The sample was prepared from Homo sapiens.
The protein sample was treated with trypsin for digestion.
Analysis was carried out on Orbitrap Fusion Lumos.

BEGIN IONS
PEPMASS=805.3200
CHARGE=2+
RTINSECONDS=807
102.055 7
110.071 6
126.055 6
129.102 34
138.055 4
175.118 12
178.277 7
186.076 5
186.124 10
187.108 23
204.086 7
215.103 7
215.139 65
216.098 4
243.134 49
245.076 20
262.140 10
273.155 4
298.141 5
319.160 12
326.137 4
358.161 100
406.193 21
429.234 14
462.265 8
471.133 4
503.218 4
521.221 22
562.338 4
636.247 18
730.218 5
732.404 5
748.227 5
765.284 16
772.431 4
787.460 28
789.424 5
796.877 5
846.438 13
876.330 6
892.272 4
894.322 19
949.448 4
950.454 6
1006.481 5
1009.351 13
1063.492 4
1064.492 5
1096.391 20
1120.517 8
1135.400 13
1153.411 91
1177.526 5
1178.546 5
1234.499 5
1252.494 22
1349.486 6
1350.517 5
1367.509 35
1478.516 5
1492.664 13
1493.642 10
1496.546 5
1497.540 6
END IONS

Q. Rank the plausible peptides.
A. IEDVGSDEEDDSGKD [0.99]

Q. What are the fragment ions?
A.
102.055,imm. E
186.124,internal GK
187.108,internal DV-CO
215.103,internal DV
215.139,a2
243.134,b2
245.076,internal ED
262.140,y2
273.155,internal SGK
319.160,y3
358.161,b3
406.193,y4
521.221,y5
636.247,y6
765.284,y7
1009.351,y9
1096.391,y10
1135.400,y11-H2O
1153.411,y11
1349.486,y13-H2O
1367.509,y13
1496.546,y14
1497.540,y14 13C

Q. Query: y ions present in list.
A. y2, y3, y4, y5, y6, y7, y9, y10, y11, y13 and y14.

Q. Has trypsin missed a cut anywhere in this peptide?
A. 1: after K14.

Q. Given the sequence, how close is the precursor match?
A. m/z calculated: 805.3210. Resulting error: -1.3 ppm.

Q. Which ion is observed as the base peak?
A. m/z 358.161 = b3; the first 3 residues (IED), charge 1+.